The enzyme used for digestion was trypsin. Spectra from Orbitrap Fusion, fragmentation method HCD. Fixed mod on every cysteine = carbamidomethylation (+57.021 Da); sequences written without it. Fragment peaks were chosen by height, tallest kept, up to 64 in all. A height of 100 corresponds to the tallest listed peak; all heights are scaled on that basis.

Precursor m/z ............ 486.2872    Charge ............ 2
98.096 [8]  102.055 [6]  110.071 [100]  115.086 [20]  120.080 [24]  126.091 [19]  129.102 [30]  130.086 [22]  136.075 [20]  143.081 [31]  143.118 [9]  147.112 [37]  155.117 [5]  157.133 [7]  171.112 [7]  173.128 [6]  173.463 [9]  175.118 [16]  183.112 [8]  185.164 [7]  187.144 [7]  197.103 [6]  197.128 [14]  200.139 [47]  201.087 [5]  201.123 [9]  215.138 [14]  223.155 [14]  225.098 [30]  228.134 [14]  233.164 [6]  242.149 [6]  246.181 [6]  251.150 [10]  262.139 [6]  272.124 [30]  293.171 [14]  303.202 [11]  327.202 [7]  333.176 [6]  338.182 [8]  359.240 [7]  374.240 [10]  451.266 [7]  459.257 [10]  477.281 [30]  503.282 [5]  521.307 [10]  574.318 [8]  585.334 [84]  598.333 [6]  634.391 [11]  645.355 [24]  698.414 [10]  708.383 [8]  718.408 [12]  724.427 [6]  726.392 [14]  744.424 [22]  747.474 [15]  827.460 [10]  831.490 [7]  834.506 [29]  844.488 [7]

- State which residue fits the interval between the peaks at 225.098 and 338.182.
  Here the gap is 113.084, a match for leucine or isoleucine (L/I) with its residue mass of 113.084.

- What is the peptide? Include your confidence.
  HSILFAGVK - near certain

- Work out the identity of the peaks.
  110.07 (imm. H), 147.11 (y1), 225.10 (b2), 477.28 (prec-H2O 2+), 129.10 (y1-H2O), 834.51 (y8), 120.08 (imm. F), 130.09 (y1-NH3), 747.47 (y7), 726.39 (b7), 228.13 (int. AGV), 634.39 (y6), 303.20 (y3), 521.31 (y5), 374.24 (y4), 708.38 (b7-H2O), 338.18 (b3), 451.27 (b4), 197.10 (a2), 598.33 (b5), 246.18 (y2)

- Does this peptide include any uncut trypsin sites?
  It has none.

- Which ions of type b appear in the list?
  b2, b3, b4, b5 and b7.